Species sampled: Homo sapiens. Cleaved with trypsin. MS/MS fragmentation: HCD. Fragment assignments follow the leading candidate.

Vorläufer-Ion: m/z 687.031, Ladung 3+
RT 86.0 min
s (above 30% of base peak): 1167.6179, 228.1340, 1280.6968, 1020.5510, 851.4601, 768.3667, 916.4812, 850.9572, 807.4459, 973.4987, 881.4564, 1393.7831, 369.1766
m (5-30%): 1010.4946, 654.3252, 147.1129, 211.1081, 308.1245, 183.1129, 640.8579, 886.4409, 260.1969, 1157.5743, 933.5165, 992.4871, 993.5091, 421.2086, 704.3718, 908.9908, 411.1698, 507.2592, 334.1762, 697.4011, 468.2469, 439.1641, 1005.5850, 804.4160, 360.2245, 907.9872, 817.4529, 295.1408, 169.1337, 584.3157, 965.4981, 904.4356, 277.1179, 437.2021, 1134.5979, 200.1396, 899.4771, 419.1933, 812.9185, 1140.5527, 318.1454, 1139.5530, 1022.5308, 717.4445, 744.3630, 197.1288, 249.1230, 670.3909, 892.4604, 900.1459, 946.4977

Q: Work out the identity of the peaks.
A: y10 1167.6179, b2 228.1340, y11 1280.6968, y9 1020.5510, y15++ iso1 851.4601, y16++ 916.4812, y15++ 850.9572, y14++ 807.4459, y17++ 973.4987, y12 1393.7831, y1 147.1129, b2-NH3 211.1081, internal-SGY 308.1245, y11++ 640.8579, y2 260.1969, y8 933.5165, internal-SGYI 421.2086, internal-GYI 334.1762, y12++ 697.4011, internal-MSGY 439.1641, y10++ 584.3157, a2 200.1396, y6 717.4445, b8 892.4604

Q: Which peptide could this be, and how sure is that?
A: INMSGYILFSSEMRAVIK [99%]
Probable second peptide in the scan: TSFTPVGDVFELNFM[+15.9949]NVK, charge 3, m/z 687.67; its peaks: y3 360.2245, b4 437.2021, y4 507.2592, y5 654.3252, y6 768.3667, y7 881.4564, b9 904.4356, y8 1010.4946, y9 1157.5743